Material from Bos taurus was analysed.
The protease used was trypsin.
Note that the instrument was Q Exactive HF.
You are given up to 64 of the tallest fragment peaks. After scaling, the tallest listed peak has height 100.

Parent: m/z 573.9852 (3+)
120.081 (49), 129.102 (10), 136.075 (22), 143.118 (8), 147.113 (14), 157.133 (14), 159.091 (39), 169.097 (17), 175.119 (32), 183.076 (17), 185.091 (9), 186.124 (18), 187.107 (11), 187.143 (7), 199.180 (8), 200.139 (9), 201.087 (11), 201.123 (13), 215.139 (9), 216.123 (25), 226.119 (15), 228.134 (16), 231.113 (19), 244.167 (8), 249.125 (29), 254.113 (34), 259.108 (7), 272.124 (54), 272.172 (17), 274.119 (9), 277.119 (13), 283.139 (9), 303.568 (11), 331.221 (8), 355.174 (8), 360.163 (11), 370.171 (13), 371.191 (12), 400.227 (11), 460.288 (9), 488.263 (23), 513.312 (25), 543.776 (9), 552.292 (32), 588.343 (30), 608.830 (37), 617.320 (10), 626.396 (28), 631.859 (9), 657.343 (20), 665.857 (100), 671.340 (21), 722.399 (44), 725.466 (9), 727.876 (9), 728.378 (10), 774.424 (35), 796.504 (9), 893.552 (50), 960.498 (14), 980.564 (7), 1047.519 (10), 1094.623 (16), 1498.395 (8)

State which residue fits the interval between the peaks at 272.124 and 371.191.
That is a gap of 99.067, so it matches valine (V) (residue mass 99.068).

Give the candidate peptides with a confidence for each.
1. [Acetyl]-ASAVSPANSPAVLLQPR, probability 0.99

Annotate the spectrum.
272.124 -> b3; 893.552 -> y8; 254.113 -> b3-H2O; 175.119 -> y1; 626.396 -> y5; 513.312 -> y4; 272.172 -> y2; 183.076 -> b2-H2O; 1094.623 -> y10; 370.171 -> internal SPAN; 371.191 -> b4; 201.087 -> b2; 400.227 -> y3; 725.466 -> y6; 796.504 -> y7; 283.139 -> internal PAN; 631.859 -> y12++
Another precursor seems to contribute: VSWWQALTR/2 at m/z 573.81, with 187.107 -> b2; 460.288 -> y4; 588.343 -> y5; 774.424 -> y6; 960.498 -> y7